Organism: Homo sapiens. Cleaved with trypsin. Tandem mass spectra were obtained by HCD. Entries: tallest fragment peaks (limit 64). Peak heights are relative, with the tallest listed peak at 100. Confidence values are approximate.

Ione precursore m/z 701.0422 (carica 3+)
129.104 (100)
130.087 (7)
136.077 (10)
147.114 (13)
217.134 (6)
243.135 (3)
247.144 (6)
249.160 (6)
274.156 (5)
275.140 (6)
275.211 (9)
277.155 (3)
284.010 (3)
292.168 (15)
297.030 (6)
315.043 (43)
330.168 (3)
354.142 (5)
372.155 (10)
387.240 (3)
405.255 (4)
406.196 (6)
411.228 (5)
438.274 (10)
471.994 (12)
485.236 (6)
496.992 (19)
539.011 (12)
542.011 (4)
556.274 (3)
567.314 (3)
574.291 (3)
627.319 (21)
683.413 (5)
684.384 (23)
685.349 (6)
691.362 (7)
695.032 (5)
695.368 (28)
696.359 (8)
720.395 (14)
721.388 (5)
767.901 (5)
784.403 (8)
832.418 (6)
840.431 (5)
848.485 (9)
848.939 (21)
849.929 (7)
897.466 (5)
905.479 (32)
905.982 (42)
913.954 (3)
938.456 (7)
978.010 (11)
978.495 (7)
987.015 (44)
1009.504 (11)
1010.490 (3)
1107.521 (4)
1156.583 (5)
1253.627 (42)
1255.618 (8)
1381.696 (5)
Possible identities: {"KYLESVKPFANQEEYKK": "99%"}
PTMs: none; Molecular formula: C97H149N23O29; Monoisotopic mass: 2100.0892 Da; Explained intensity: 74%; Bond coverage: 14 of 16; Stretches of unproven order: S5-V6, N11-Q12
Fragment assignments:
129.104 (100) = y1-H2O
130.087 (7) = y1-NH3
136.077 (10) = imm Y
147.114 (13) = y1
217.134 (6) = ?
243.135 (3) = LE internal
247.144 (6) = ?
249.160 (6) = YL-CO internal
274.156 (5) = b2-H2O
275.140 (6) = b2-NH3
275.211 (9) = y2
277.155 (3) = YL internal
284.010 (3) = ?
292.168 (15) = b2
297.030 (6) = ?
315.043 (43) = ?
330.168 (3) = LES internal
354.142 (5) = NQE-H2O internal
372.155 (10) = NQE internal
387.240 (3) = b3-H2O
405.255 (4) = b3
406.196 (6) = ?
411.228 (5) = ?
438.274 (10) = y3
471.994 (12) = ?
485.236 (6) = ?
496.992 (19) = ?
539.011 (12) = ?
542.011 (4) = ?
556.274 (3) = ?
567.314 (3) = y4
574.291 (3) = ?
627.319 (21) = y10(2+)
683.413 (5) = ?
684.384 (23) = ?
685.349 (6) = ?
691.362 (7) = y11(2+)
695.032 (5) = parent-H2O(3+)
695.368 (28) = parent-NH3(3+)
696.359 (8) = y5
720.395 (14) = b6
721.388 (5) = ?
767.901 (5) = b13(2+)
784.403 (8) = y13(2+)
832.418 (6) = b14(2+)
840.431 (5) = y14-NH3(2+)
848.485 (9) = b7
848.939 (21) = y14(2+)
849.929 (7) = ?
897.466 (5) = ?
905.479 (32) = y15(2+)
905.982 (42) = y15(2+) M+1
913.954 (3) = b15(2+)
938.456 (7) = y7
978.010 (11) = b16(2+)
978.495 (7) = y16-NH3(2+)
987.015 (44) = y16(2+)
1009.504 (11) = y8
1010.490 (3) = ?
1107.521 (4) = ?
1156.583 (5) = y9
1253.627 (42) = y10
1255.618 (8) = ?
1381.696 (5) = y11